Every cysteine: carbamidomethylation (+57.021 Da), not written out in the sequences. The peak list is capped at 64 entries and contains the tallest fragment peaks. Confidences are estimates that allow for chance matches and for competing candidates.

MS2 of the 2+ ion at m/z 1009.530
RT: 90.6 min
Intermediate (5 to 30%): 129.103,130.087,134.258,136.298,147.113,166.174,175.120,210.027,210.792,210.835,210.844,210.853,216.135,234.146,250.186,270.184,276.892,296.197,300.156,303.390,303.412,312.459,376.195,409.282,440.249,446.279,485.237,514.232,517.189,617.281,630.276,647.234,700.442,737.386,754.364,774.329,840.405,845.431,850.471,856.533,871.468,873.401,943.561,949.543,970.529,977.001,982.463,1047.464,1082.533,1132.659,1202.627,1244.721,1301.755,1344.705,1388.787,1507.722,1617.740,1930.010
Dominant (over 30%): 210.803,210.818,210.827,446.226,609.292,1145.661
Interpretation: IADSNESGVPVVIKYPDSK, 0.99
Mods: none
Formula: C89H144N22O31
Calculated monoisotopic mass: 2017.0368 Da
Taxon: Drosophila melanogaster
Precursor neutral mass: 2017.045 Da
Stretches of unproven order: I1-D3, S4-E6, P10-V11, P16-D17
Peak labels: 129.103 y1-H2O, 130.087 y1-NH3, 147.113 y1, 216.135 y2-H2O, 234.146 y2, 296.197 internal VPV, 300.156 b3, 409.282 internal PVVI, 446.226 y4, 609.292 y5, 630.276 b6, 700.442 internal PVVIKY, 737.386 y6, 774.329 b8, 850.471 y7, 873.401 b9, 949.543 y8, 1145.661 y10, 1244.721 y11, 1301.755 y12, 1388.787 y13

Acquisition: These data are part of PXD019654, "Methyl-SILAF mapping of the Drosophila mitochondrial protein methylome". The origin of the sample is Drosophila melanogaster. The proteins had been digested by trypsin. Ions fragmented via HCD.